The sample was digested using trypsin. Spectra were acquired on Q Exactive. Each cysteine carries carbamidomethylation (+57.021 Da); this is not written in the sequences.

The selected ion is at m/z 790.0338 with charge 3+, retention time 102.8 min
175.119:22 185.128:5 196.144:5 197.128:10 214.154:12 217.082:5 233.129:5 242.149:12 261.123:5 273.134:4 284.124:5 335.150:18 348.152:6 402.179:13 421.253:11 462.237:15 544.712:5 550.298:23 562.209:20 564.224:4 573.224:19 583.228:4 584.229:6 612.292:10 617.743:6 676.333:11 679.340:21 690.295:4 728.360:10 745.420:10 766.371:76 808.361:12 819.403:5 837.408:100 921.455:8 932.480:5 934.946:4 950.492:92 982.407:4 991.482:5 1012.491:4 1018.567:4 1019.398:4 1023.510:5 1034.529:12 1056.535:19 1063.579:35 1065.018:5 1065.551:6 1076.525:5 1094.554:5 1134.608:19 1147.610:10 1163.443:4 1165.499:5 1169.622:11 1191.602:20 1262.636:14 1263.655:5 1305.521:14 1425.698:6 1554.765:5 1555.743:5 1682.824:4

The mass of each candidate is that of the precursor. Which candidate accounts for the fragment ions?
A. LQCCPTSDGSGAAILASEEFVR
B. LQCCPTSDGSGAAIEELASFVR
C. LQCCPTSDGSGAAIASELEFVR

The answer is A, LQCCPTSDGSGAAILASEEFVR.

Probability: 99%
Ions assigned: 175.12 y_1; 185.13 internal AI; 214.15 a_2; 217.08 internal SE; 242.15 b_2; 402.18 b_3; 421.25 y_3; 550.30 y_4; 562.21 b_4; 679.34 y_5; 766.37 y_6; 819.40 y_7-H2O; 837.41 y_7; 932.48 y_8-H2O; 950.49 y_8; 1019.40 b_9; 1063.58 y_9; 1134.61 y_10; 1163.44 b_11; 1305.52 b_13